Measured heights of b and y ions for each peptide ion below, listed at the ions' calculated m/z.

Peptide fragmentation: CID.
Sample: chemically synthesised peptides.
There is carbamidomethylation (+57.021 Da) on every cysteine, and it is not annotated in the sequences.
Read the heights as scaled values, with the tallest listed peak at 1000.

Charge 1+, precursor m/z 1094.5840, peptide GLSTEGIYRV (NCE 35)
(607.3562 1000) [y5+]
(658.3406 59) [b7+]
(736.3988 59) [y6+]
(837.4465 88) [y7+]
(924.4785 59) [y8+]
(977.5051 441) [b9+]

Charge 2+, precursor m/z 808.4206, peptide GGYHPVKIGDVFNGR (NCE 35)
(232.1404 10) [y2+]
(370.1979 30) [b7++]
(415.1725 280) [b4+]
(426.7400 10) [b8++]
(455.2507 10) [b9++]
(493.2518 40) [y4+]
(503.2774 30) [y9++]
(512.2252 30) [b5+]
(552.8116 50) [y10++]
(592.3202 530) [y5+]
(601.3380 80) [y11++]
(611.2936 140) [b6+]
(635.8326 20) [b12++]
(669.8675 150) [y12++]
(692.8541 20) [b13++]
(707.3471 50) [y6+]
(721.3647 20) [b14++]
(739.3886 110) [b7+]
(751.3992 90) [y13++]
(764.3686 380) [y7+]
(779.9099 50) [y14++]
(852.4727 90) [b8+]
(877.4526 250) [y8+]
(909.4941 30) [b9+]
(1005.5476 180) [y9+]
(1024.5210 300) [b10+]
(1104.6160 90) [y10+]
(1123.5895 30) [b11+]
(1201.6688 1000) [y11+]
(1441.7223 30) [b14+]

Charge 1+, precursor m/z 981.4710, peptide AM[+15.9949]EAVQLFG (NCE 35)
(419.1595 20) [b4+]
(464.2504 40) [y4+]
(518.2279 40) [b5+]
(563.3188 20) [y5+]
(646.2865 80) [b6+]
(759.3705 450) [b7+]
(763.3985 10) [y7+]
(906.4390 1000) [b8+]

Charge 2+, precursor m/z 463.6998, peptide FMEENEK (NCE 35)
(279.1162 190) [b2+]
(390.1983 40) [y3+]
(408.1588 30) [b3+]
(519.2409 100) [y4+]
(648.2835 1000) [y5+]
(779.3240 110) [y6+]
(780.2869 50) [b6+]

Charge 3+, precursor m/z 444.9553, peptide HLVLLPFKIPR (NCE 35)
(175.1190 40) [y1+]
(251.1503 510) [b2+]
(257.1790 50) [y4++]
(272.1717 180) [y2+]
(330.7132 30) [y5++]
(337.2234 40) [b6++]
(350.2187 100) [b3+]
(379.2396 850) [y6++]
(385.2558 460) [y3+]
(435.7816 220) [y7++]
(463.3027 320) [b4+]
(474.8051 10) [b8++]
(492.3237 170) [y8++]
(513.3508 490) [y4+]
(531.3472 40) [b9++]
(541.8578 1000) [y9++]
(576.3868 790) [b5+]
(598.3999 530) [y10++]
(660.4191 260) [y5+]
(673.4396 10) [b6+]
(757.4719 430) [y6+]
(820.5080 150) [b7+]
(870.5560 40) [y7+]
(948.6029 10) [b8+]
(983.6401 10) [y8+]